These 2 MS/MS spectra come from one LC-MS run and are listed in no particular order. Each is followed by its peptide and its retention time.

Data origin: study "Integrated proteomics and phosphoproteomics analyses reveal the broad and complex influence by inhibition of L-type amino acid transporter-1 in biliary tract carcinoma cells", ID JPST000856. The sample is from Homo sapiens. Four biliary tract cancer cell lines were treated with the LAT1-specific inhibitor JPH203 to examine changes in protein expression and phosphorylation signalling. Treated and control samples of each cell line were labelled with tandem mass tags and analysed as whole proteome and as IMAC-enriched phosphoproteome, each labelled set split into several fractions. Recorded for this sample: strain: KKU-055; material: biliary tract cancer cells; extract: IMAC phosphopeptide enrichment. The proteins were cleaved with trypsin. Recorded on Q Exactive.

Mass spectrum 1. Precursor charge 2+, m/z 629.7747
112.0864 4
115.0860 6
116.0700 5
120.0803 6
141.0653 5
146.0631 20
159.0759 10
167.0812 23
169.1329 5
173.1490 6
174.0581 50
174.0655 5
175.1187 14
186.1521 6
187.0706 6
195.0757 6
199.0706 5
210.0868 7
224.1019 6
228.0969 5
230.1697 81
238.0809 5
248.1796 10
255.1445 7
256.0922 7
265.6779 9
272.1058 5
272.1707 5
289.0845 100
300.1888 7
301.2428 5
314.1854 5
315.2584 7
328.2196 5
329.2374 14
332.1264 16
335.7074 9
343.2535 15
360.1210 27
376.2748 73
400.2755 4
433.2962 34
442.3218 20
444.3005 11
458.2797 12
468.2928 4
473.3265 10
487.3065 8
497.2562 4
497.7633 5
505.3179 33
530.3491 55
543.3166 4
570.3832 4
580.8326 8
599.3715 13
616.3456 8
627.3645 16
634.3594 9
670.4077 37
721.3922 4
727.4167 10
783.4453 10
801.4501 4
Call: (+42.01)-MDAMAS(+79.97)PGK(+229.16) [99%]
Labelled peaks: 289.08 is b2, 230.17 is tag ion, 376.27 is y1, 530.35 is y3, 174.06 is b1, 670.41 is y5-98, 433.30 is y2, 360.12 is b3, 146.06 is a1, 332.13 is a3, 599.37 is y4-98, 159.08 is int DA-28, 335.71 is y5-98^2, 300.19 is y4-98^2, 187.07 is int DA, 801.45 is y6-98
Eluted at 61.8 min

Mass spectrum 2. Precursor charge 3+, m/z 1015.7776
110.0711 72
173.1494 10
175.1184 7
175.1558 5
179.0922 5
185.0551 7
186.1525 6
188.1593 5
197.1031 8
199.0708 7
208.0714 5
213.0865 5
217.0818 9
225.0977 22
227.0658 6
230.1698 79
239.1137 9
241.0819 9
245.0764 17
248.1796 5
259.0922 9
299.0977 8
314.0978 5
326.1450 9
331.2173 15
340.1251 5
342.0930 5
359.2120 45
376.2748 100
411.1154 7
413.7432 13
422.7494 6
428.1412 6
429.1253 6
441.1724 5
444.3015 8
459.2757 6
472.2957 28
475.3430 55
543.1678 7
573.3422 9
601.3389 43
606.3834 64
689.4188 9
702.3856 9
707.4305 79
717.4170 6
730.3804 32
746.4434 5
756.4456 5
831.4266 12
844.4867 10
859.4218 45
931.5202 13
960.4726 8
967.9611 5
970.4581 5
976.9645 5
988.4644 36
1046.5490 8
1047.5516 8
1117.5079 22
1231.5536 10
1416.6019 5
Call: (+229.16)-ELEEEEENS(+79.97)DEDELDSHTMVK(+229.16) [99%]
Labelled peaks: 376.27 is y1, 230.17 is tag ion, 707.43 is y4, 110.07 is imm H, 606.38 is y3, 475.34 is y2, 359.21 is b1, 859.42 is b5, 601.34 is b3, 988.46 is b6, 730.38 is b4, 472.30 is b2, 1117.51 is b7, 225.10 is int SH, 245.08 is int DE, 331.22 is a1, 931.52 is y6, 413.74 is y5-18^2, 831.43 is a5, 844.49 is y5, 1231.55 is b8, 702.39 is a4, 217.08 is int DE-28, 689.42 is y4-18, 326.15 is int SHT, 259.09 is int EE, 573.34 is a3, 241.08 is int EE-18, 239.11 is int HT, 444.30 is a2, 1047.55 is y7 13C, 197.10 is int SH-28, 960.47 is a6, 1046.55 is y7, 227.07 is int DE-18, 422.75 is y5^2, 441.17 is int DSHT, 340.13 is int DSH, 970.46 is b6-18
Eluted at 69.9 min